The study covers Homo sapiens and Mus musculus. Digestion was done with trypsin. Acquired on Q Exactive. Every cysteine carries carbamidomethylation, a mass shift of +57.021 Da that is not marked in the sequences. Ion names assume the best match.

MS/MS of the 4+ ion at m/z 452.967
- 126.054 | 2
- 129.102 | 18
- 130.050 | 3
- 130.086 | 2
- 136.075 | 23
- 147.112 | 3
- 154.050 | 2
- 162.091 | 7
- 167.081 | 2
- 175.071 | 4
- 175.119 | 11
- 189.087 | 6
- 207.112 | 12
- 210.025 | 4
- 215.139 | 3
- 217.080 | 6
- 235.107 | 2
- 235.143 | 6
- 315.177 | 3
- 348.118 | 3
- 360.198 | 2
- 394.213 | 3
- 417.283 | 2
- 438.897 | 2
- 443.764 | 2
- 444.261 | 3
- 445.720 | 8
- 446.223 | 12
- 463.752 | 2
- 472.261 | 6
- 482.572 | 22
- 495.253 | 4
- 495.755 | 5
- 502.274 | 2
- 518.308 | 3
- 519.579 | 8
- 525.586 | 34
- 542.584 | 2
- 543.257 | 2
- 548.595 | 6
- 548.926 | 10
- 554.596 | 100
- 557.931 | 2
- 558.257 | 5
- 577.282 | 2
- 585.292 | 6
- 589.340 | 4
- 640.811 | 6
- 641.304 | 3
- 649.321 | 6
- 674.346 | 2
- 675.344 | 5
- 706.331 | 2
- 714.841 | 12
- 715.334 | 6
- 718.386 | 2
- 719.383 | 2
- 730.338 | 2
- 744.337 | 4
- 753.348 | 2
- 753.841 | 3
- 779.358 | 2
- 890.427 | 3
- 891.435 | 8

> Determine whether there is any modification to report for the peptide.
No, none.

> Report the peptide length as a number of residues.
Number of residues: 14.

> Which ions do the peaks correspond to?
554.596 (y13+++), 525.586 (y12+++), 482.572 (y11+++), 714.841 (y11-NH3++), 207.112 (a2), 175.119 (y1), 649.321 (y10-NH3++), 217.080 (int SE), 472.261 (y7++), 189.087 (int SE-CO), 585.292 (y9-NH3++), 315.177 (y7+++), 753.841 (b12++), 394.213 (y6++), 463.752 (y7-NH3++), 502.274 (y4), 235.107 (b2), 779.358 (y12-NH3++)

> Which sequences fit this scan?
* FSEMQNERREQAQR - 0.98

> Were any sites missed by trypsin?
2: after R8 and R9.

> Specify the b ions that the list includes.
b2 and b12.